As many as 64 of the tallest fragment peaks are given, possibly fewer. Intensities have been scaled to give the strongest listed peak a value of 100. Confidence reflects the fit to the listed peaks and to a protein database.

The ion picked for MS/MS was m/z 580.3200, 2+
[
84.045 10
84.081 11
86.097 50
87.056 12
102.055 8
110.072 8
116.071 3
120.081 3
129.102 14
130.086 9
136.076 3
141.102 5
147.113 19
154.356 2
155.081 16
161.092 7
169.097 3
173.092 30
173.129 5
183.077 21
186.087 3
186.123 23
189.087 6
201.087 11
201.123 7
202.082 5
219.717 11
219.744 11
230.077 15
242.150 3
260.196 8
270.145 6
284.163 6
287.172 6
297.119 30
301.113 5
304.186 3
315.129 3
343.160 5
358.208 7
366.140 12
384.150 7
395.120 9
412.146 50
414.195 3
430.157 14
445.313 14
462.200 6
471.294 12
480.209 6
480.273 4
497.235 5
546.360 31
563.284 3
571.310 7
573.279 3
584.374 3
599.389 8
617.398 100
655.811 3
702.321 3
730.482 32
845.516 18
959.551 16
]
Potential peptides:
- EANDIATK[Carbamidomethyl]LK: 0.90
Modifications: carbamidomethylation on K8; Elemental formula: C49H86N14O18; Monoisotopic mass: 1158.6245 Da; Error: +0.9 ppm; Explained intensity: 75%; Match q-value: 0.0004; Measured neutral mass: 1158.625 Da
Matched peaks:
[
84.045 10 = E-H2O immonium
84.081 11 = K-NH3 immonium
86.097 50 = L/I immonium
87.056 12 = N immonium
102.055 8 = a1
110.072 8 = ?
116.071 3 = ?
120.081 3 = ?
129.102 14 = y1-H2O
130.086 9 = y1-NH3
136.076 3 = ?
141.102 5 = ?
147.113 19 = y1
154.356 2 = ?
155.081 16 = ?
161.092 7 = ?
169.097 3 = ?
173.092 30 = a2
173.129 5 = ?
183.077 21 = b2-H2O
186.087 3 = int(AN)
186.123 23 = ?
189.087 6 = ?
201.087 11 = b2
201.123 7 = ?
202.082 5 = int(ND-CO)
219.717 11 = ?
219.744 11 = ?
230.077 15 = int(ND)
242.150 3 = ?
260.196 8 = y2
270.145 6 = ?
284.163 6 = ?
287.172 6 = int(TK[Carbamidomethyl])
297.119 30 = b3-H2O
301.113 5 = int(AND)
304.186 3 = ?
315.129 3 = b3
343.160 5 = int(NDI)
358.208 7 = int(ATK[Carbamidomethyl])
366.140 12 = ?
384.150 7 = ?
395.120 9 = ?
412.146 50 = b4-H2O
414.195 3 = int(ANDI)
430.157 14 = b4
445.313 14 = y3
462.200 6 = ?
471.294 12 = int(IATK[Carbamidomethyl])
480.209 6 = ?
480.273 4 = ?
497.235 5 = ?
546.360 31 = y4
563.284 3 = ?
571.310 7 = precursor-H2O²⁺
573.279 3 = ?
584.374 3 = ?
599.389 8 = y5-H2O
617.398 100 = y5
655.811 3 = ?
702.321 3 = ?
730.482 32 = y6
845.516 18 = y7
959.551 16 = y8
]

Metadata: Sample origin: Drosophila melanogaster. Recorded for this sample: material: flight muscle. Proteins were cut into peptides with trypsin. For these measurements the instrument was Q Exactive HF and fragmentation was done by HCD.